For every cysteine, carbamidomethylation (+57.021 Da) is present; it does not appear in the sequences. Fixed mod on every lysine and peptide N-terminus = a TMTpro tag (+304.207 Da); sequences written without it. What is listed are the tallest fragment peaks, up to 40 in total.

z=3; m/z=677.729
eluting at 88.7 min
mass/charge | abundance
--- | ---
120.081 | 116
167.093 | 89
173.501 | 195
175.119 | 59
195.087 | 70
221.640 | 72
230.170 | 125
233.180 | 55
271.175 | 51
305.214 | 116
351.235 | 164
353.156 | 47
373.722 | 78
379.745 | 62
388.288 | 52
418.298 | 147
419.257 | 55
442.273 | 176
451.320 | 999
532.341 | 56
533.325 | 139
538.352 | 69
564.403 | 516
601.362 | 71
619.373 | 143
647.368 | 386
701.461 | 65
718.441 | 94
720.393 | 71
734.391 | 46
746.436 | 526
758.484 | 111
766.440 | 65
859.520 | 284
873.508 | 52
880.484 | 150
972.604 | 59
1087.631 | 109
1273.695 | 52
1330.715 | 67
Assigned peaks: 451.320: y1 +K | 564.403: y2 +I | 701.461: y3 +H | 351.235: y3++ | 758.484: y4 +G | 379.745: y4++ | 873.508: y5 +D | 418.298: b1 +L | 533.325: b2 +D | 647.368: b3 +N | 746.436: b4 +V | 859.520: b5 +L | 972.604: b6 +L | 1087.631: b7 +D | 1273.695: b9 +AD | 1330.715: b10 +G | 734.391: b11++ +H | 619.373: a3 | 718.441: a4 | 167.093: int(GH-CO) | 195.087: int(GH) | 305.214: tag ion
Assignment: LDNVLLDADGHIK (very high, 99%)
Modifications: only the fixed ones | Calculated monoisotopic mass: 2030.1657 Da | Backbone bonds with an ion: 12 of 12 | Organism: Rattus norvegicus | Order taken from the database: none

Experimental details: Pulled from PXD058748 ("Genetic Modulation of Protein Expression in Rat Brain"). In terms of species, the sample is from Rattus norvegicus. The enzyme used for digestion was trypsin. Spectra from Orbitrap Fusion, fragmentation method HCD.